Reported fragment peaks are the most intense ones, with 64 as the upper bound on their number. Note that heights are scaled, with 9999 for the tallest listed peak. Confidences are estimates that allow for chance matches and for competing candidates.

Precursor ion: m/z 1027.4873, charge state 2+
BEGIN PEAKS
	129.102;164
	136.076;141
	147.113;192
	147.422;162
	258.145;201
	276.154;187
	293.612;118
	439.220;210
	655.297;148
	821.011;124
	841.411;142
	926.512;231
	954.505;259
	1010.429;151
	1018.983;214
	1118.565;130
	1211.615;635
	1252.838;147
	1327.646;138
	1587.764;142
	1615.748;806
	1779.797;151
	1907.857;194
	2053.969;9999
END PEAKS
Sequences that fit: {"AEQIRDQIQETSSEYEK": "high, 90%"}
Precursor mass error: +0.0 ppm; Share of listed intensity explained: 93%; Backbone bonds with an ion: 7 of 16; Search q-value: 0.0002
Peak annotations: y1+ at 147.113 | y2+ at 276.154 | y3+ at 439.220 | y5+ at 655.297 | b7+ at 841.411 | b8+ at 954.505 | b10+ at 1211.615 | b14+ at 1615.748 | b16+ at 1907.857 | y1-H2O+ at 129.102 | y2-H2O+ at 258.145 | a8+ at 926.512 | a14+ at 1587.764 | p-NH3++ at 1018.983 | p+ at 2053.969 | imm. Y at 136.076

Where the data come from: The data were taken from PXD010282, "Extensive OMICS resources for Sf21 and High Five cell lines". The study's record names Spodoptera frugiperda and Trichoplusia ni. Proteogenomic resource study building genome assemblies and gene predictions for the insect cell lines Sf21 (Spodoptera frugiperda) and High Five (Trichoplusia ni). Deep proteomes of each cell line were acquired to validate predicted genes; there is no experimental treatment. Conditions of this sample: strain: High Five; material: cells; extract: tryptic peptides, high pH reversed-phase prefractionated; method: MaxQuant Andromeda peak list, HCD FTMS. Peptides were generated by digestion with trypsin. Fragments with a clear isotope pattern were recalculated as singly charged ions.